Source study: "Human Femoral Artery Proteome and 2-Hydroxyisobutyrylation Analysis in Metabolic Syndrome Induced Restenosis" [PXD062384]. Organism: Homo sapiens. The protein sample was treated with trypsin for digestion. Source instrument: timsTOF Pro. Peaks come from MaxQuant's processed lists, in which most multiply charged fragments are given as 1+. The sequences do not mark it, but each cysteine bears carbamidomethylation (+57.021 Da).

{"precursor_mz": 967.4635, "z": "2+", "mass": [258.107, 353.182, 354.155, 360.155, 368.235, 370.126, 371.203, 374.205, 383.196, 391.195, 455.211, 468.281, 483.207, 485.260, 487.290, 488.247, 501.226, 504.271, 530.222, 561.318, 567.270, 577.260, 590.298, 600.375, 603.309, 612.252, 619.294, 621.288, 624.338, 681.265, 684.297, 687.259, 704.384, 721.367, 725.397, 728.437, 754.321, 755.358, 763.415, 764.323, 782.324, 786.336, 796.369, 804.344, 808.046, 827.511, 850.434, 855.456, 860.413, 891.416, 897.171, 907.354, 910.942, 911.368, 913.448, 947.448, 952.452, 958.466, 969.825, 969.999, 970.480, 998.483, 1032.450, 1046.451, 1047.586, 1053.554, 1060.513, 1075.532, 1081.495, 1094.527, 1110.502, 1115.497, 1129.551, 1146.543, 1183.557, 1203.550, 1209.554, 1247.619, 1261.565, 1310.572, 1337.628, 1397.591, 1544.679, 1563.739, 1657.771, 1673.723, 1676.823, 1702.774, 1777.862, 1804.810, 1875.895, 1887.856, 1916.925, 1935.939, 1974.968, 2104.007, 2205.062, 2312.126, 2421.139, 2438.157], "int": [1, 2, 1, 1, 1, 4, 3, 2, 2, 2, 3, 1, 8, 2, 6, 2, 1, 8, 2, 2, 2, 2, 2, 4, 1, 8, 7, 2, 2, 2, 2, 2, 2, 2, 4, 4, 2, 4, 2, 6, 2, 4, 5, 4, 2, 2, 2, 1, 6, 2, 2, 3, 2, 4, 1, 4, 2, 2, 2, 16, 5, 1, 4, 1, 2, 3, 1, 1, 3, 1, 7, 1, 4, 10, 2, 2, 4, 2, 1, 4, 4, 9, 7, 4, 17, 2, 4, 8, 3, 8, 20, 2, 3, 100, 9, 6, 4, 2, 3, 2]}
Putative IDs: none found
Observed mass: 1932.912 Da